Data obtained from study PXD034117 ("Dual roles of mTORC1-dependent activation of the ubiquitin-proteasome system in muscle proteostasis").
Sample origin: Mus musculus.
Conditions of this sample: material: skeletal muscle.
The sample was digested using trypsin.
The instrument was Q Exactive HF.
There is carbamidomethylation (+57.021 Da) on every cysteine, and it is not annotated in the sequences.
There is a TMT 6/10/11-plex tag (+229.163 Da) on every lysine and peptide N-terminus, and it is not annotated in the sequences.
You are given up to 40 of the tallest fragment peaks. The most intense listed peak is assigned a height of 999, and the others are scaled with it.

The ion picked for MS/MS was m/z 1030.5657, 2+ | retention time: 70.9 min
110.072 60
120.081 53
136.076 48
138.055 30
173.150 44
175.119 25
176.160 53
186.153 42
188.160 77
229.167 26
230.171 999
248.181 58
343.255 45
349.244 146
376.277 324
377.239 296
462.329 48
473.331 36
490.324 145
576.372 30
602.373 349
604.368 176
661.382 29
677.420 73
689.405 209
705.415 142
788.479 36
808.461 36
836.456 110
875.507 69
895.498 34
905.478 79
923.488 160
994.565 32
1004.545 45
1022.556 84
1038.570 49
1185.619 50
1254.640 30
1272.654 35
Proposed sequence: FLNTMSVYSVSPEK
Confidence in the match: 0.99
Modified residues: only the fixed ones; Molecular formula: C88[13C]8H152N18[15N]2O27S; Precursor error: +5.0 ppm; Share of listed intensity explained: 88%; Bonds covered: 12 of 13; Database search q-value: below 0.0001; Protein: Lysophosphatidic acid phosphatase type 6 (Acp6, Q8BP40); Stretches of unproven order: P12-E13
Assignments: 120.081: imm. F, 136.076: imm. Y, 230.171: cleaved tag, 349.244: a1, 376.277: y1, 377.239: b1, 462.329: a2, 490.324: b2, 576.372: a3, 602.373: y3, 604.368: b3, 677.420: a4, 689.405: y4, 705.415: b4, 788.479: y5, 808.461: a5, 836.456: b5, 875.507: y6, 895.498: a6, 905.478: b6-H2O, 923.488: b6, 994.565: a7, 1004.545: b7-H2O, 1022.556: b7, 1038.570: y7, 1185.619: b8, 1254.640: b9-H2O, 1272.654: b9